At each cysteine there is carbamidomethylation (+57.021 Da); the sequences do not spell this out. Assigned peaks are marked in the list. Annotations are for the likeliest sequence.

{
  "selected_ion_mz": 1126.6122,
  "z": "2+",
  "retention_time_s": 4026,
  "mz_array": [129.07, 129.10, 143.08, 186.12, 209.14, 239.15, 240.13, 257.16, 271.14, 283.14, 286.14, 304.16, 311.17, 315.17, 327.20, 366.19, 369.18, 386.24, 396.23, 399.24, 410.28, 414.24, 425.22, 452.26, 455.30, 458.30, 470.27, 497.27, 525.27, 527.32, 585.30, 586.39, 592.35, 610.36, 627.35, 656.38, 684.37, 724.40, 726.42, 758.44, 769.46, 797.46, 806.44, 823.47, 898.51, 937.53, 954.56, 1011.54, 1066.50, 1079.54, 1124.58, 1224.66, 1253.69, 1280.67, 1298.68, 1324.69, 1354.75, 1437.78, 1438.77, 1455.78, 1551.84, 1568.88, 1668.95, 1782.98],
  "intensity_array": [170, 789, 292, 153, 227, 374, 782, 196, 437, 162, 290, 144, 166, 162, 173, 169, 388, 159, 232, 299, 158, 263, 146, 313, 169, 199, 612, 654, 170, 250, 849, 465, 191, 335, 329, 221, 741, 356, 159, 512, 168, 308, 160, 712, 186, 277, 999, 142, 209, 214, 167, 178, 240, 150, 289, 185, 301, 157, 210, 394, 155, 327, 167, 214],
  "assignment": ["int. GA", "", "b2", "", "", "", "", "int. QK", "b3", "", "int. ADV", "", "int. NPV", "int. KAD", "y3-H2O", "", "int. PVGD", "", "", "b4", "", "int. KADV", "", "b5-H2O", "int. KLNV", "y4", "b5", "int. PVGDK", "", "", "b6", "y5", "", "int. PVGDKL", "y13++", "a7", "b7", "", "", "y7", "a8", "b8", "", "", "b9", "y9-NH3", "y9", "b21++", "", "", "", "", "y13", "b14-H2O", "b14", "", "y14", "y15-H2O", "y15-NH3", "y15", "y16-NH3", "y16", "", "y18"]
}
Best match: AAQKADVLTTGAGNPVGDKLNVI, secure
Mods: none; Elemental formula: C97H166N28O33; Bond coverage: 14 of 22; Source protein: Catalase (CAT, P04040); Measured neutral mass: 2251.210 Da; Order not shown by the fragments: G11-N14, P15-V16, G17-D18, L20-N21, V22-I23

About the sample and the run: Taxon: Homo sapiens. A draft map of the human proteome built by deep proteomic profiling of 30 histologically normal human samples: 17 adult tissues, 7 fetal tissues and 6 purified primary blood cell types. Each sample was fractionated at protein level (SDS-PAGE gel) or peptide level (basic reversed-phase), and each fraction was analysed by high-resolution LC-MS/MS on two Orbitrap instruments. Sample conditions: clinical group: histologically normal; time: fetal; material: liver; extract: basic reversed-phase peptide fractionation; method: basic reversed-phase fractionation, LTQ Orbitrap Elite; fraction: 10. Fragmentation used: HCD.